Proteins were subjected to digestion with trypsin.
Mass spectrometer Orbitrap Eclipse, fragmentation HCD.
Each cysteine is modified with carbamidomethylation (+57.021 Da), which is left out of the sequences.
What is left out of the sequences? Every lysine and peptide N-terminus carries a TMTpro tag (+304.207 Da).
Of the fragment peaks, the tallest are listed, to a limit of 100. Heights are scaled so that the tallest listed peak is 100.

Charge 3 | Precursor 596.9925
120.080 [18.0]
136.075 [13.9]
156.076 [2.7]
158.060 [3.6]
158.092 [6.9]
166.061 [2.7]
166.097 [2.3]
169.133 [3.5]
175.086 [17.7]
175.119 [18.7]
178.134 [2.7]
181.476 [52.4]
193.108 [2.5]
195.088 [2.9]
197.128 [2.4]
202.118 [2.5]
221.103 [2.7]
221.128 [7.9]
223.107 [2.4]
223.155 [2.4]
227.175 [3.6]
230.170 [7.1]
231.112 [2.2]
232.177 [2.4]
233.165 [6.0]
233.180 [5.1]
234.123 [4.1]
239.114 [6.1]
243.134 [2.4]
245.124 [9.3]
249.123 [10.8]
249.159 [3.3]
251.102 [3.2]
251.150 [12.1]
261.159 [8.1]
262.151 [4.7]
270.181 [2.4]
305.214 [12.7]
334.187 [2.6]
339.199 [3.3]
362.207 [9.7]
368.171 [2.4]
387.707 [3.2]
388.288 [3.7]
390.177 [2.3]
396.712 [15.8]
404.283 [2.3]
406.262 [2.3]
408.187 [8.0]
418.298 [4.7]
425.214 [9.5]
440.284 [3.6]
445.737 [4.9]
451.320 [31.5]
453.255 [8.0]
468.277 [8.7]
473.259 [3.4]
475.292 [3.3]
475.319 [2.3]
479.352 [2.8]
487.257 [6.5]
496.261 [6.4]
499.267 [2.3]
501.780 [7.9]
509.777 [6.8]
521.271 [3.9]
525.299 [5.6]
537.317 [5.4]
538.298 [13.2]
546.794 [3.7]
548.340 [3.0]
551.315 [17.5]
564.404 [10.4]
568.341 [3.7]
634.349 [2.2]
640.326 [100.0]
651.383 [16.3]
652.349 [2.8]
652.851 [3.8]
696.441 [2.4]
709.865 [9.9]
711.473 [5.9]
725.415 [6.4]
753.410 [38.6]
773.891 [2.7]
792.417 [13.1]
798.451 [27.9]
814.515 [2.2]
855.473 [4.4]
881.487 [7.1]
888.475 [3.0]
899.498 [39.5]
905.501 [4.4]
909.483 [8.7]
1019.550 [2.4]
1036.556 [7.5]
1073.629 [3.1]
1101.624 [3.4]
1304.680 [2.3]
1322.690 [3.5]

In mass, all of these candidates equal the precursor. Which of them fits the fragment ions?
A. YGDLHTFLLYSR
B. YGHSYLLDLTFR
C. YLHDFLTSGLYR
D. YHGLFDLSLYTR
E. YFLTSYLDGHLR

Answer: A
Matched b and y ions per candidate: 14 for A, 3 for B, 2 for C, 2 for D and 2 for E.

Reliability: very high
What each peak is: 120.080 immonium F | 136.075 immonium Y | 158.092 y1-NH3 | 175.119 y1 | 221.103 internal HT-H2O | 221.128 internal TF-CO | 223.107 internal YS-CO | 223.155 internal LH-CO | 227.175 internal LL | 231.112 internal TF-H2O | 233.165 internal FL-CO | 239.114 internal HT | 245.124 y2-NH3 | 249.123 internal TF | 251.102 internal YS | 251.150 internal LH | 261.159 internal FL | 262.151 y2 | 305.214 intact tag | 362.207 internal TFL | 408.187 y3-NH3 | 425.214 y3 | 440.284 a1 | 445.737 b5++ | 468.277 b1 | 475.292 internal TFLL | 487.257 b6-H2O++ | 496.261 b6++ | 499.267 internal LHTF | 509.777 y8-H2O++ | 521.271 y4-NH3 | 525.299 b2 | 538.298 y4 | 640.326 b3 | 651.383 y5 | 652.349 y11-H2O++ | 652.851 y11-H2O++ iso1 | 725.415 a4 | 753.410 b4 | 798.451 y6 | 881.487 y7-H2O | 899.498 y7 | 1036.556 y8